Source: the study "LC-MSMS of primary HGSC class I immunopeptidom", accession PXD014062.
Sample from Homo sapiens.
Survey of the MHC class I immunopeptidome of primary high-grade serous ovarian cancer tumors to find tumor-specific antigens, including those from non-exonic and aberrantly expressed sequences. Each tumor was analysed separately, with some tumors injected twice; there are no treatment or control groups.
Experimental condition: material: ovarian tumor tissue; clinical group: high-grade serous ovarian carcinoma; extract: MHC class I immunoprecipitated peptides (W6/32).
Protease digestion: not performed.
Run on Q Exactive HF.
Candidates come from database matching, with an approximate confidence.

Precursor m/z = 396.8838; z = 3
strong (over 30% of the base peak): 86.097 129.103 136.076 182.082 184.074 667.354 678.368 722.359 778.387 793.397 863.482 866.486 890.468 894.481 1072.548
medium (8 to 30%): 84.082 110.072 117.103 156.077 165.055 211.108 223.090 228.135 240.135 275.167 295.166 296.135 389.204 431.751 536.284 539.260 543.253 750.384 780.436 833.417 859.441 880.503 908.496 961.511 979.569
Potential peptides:
  VQKKDTGHIY (90%)
Mods: none | Theoretical neutral mass: 1187.6299 Da | Error: -0.3 ppm | Intensity explained: 40% | Bond coverage: 4 of 9 | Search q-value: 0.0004 | Taxon: Homo sapiens | Precursor neutral mass: 1187.630 Da | Order not fixed by the main ion series: V1-Q2, K4-H8
What each peak is:
imm(K-NH3): 84.082
imm(L/I): 86.097
imm(H): 110.072
imm(Y): 136.076
y1: 182.082
b2-NH3: 211.108
b2: 228.135
y2: 295.166
internal-TGH: 296.135
y9-H2O^2+: 536.284
y7: 833.417
a8: 866.486
b8: 894.481
y8: 961.511
y9-NH3: 1072.548